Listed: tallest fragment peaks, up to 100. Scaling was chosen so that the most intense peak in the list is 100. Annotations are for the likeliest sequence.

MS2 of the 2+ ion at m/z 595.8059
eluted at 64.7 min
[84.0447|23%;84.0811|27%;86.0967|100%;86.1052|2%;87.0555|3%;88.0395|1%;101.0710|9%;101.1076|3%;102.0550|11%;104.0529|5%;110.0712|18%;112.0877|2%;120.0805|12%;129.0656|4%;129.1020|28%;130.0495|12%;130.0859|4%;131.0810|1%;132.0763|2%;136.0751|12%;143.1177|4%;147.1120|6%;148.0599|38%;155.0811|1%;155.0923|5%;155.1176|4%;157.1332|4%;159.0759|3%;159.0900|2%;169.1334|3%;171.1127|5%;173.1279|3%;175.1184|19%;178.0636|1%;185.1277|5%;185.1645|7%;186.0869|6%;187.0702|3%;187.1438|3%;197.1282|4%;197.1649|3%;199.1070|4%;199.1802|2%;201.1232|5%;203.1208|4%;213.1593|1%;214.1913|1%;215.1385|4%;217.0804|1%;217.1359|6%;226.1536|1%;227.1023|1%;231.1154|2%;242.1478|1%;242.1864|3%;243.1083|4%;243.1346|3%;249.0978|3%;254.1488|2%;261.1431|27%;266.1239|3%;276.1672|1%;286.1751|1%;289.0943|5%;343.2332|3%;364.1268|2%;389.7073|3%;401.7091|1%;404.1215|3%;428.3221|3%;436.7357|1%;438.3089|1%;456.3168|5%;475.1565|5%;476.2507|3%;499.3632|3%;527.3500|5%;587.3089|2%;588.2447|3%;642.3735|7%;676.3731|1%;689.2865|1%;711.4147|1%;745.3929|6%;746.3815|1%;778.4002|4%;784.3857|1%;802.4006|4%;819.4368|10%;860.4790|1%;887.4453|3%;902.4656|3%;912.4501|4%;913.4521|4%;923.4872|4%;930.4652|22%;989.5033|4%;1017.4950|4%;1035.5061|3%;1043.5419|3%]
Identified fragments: y1 +E at 148.0599, y2 +L at 261.1431, b2 +KI at 242.1864, b3 +T at 343.2332, b4 +I at 456.3168, b5 +A at 527.3500, b6 +D at 642.3735, b7 +C at 745.3929, b8 +G at 802.4006, b8^2 at 401.7091, b9 +Q at 930.4652, b10 +L at 1043.5419, y1-18 at 130.0495, y2-18 at 243.1346, b4-18 at 438.3089, b9-18 at 912.4501, b9-17 at 913.4521, a1 at 101.1076, a2 at 214.1913, a4 at 428.3221, int. TIA at 286.1751, int. CGQ at 289.0943, int. DCGQ at 404.1215, immonium E-18 at 84.0447, immonium K-17 at 84.0811, immonium L/I at 86.0967, immonium D at 88.0395, immonium Q at 101.0710, immonium E at 102.0550
Candidate sequences:
- KITIADCGQLE	confident
PTMs: none
Calculated monoisotopic mass: 1189.6013 Da
Precursor mass error: -3.4 ppm
Share of listed intensity explained: 53%
Bond coverage: 9 of 10
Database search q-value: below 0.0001
Order not fixed by the main ion series: K1-I2

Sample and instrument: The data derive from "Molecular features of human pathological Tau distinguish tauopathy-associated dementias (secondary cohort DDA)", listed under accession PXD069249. The specimen is from Homo sapiens. Conditions of this sample: material: brain tissue, Brodmann area 39; extract: sarkosyl-insoluble fraction; clinical group: progressive supranuclear palsy. The peptides result from digestion with trypsin. Fragmentation by HCD; spectra measured on Q Exactive HF.